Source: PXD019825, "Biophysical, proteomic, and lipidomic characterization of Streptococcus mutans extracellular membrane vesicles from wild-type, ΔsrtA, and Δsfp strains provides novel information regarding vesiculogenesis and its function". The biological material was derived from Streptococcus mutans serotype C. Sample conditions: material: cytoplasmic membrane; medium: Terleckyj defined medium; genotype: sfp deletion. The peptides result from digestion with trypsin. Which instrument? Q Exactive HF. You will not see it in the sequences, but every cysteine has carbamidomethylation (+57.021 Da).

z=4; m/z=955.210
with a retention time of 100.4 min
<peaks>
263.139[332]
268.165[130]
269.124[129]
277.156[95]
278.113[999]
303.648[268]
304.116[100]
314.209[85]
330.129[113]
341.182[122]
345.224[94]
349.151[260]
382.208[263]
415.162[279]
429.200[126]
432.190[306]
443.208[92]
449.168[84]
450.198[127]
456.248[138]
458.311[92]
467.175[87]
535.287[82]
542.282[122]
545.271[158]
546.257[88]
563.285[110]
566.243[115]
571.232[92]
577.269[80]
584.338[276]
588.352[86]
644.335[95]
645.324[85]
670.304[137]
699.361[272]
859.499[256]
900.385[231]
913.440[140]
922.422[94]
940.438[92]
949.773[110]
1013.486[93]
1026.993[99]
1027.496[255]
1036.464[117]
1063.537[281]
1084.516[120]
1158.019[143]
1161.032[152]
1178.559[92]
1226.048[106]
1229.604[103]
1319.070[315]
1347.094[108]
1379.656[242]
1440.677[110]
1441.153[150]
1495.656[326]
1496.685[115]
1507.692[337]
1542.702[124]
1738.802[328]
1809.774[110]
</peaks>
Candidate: YNATLVYISTDYVFDGEKPVGQEWEVDDKPDPK - high, 90%
Elemental formula: C174H253N39O58
Theoretical neutral mass: 3816.8047 Da
Matched intensity: 46%
Bonds covered: 12 of 32
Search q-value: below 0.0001
Residues the ladder does not order: Y1-N2, V6-I8, S9-F14, G16-K18, P19-V20, G21-D27, P30-K33
Assigned peaks:
  456.25 y4
  584.34 y5
  699.36 y6
  1542.70 y13
  1738.80 y15
  1026.99 y18++
  1084.52 y19++
  1440.68 y25++
  278.11 b2
  349.15 b3
  450.20 b4
  563.29 b5
  341.18 y3-H2O
  670.30 y11-H2O++
  432.19 b4-H2O
  545.27 b5-H2O
  546.26 b5-NH3
  644.34 b6-H2O
  645.32 b6-NH3
  1379.66 b24-H2O++
  535.29 a5
  304.12 int. STD
  314.21 int. TLV
  330.13 int. VDD
  382.21 int. PVGQ
  449.17 int. FDGE
  467.18 int. STDY